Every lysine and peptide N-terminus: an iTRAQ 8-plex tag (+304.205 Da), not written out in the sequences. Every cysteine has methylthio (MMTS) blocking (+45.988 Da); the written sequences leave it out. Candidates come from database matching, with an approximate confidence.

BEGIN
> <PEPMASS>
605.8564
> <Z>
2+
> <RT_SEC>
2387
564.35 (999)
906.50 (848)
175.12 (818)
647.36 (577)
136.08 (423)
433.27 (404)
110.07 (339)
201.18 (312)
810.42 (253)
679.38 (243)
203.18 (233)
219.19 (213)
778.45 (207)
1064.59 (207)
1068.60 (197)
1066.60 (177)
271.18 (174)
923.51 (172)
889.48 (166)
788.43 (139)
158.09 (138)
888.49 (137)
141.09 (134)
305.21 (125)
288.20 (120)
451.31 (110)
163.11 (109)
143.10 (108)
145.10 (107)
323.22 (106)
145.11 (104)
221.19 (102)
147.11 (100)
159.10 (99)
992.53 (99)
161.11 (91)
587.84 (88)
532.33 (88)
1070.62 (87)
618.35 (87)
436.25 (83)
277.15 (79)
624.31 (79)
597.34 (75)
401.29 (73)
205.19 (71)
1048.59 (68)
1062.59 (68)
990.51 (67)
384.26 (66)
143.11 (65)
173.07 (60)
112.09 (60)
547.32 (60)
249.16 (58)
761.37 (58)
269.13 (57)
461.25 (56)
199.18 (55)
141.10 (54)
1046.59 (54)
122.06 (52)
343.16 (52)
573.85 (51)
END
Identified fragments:
564.35 → y4
175.12 → y1
647.36 → b3
136.08 → Y immonium
433.27 → b1
810.42 → b4
679.38 → y5
778.45 → y6
271.18 → y2-NH3
923.51 → b5
158.09 → y1-NH3
305.21 → whole tag
288.20 → y2
532.33 → b2
277.15 → internal YL
597.34 → parent-NH3 2+
401.29 → y3
384.26 → y3-NH3
112.09 → R-NH3 immonium
547.32 → y4-NH3
249.16 → internal YL-CO
Hits:
* QVDYLIR: 99%
Matched intensity: 48%
Bond coverage: 6 of 6
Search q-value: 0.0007
Neutral mass: 1209.698 Da
Residues the ladder does not order: none

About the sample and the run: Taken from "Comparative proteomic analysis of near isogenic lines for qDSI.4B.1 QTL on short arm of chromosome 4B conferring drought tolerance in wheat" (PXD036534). Origin (species): Triticum aestivum. Experimental condition: strain: near-isogenic line pair qDSI.4B.1-8; material: flag leaf; time: 7 days after anthesis; fraction: 8. The peptides result from digestion with trypsin. The peptides were measured on Q Exactive HF.